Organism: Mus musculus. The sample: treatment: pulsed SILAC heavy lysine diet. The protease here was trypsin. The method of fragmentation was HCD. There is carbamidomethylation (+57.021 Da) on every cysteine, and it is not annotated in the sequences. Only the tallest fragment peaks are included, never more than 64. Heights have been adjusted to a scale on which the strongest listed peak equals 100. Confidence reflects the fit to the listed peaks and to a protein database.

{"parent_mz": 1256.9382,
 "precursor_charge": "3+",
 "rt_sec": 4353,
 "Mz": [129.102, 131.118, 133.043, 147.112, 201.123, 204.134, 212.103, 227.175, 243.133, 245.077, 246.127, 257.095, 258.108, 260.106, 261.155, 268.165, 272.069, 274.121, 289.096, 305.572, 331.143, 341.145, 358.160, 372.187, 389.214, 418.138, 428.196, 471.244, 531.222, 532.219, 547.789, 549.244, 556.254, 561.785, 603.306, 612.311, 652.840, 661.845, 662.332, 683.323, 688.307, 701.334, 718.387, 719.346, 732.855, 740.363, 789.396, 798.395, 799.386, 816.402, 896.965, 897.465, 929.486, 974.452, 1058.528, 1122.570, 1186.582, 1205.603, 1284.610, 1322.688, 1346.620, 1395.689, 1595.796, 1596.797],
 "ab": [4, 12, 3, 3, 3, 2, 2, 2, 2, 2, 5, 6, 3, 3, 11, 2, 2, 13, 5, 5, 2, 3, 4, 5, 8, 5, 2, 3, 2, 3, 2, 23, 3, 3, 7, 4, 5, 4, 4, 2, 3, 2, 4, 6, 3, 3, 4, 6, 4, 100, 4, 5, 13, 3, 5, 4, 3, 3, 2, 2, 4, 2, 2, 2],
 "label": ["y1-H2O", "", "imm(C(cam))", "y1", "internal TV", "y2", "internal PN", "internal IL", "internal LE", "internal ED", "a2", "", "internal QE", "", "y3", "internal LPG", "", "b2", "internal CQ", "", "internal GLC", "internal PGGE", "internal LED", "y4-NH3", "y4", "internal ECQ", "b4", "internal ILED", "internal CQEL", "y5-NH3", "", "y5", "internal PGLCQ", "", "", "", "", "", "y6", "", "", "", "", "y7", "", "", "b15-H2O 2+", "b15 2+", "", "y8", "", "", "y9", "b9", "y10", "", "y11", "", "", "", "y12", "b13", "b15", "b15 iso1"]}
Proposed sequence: LCPGGEGFRPNPITVILEDIDECQELPGLCQGGK (high)
PTMs: only the fixed ones; Precursor error: -0.8 ppm; Intensity explained: 75%; Backbone bonds with an ion: 17 of 33; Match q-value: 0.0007; Protein: Fibrillin-1 (Fbn1, Q61554); Protein positions: 1590-1623; Taxon: Mus musculus; Observed mass: 3767.793 Da; Peptide ends: one end was not made by the enzyme; Order not shown by the fragments: L1-C2, P3-G4, G5-R9, P10-I13, T14-V15, I16-E22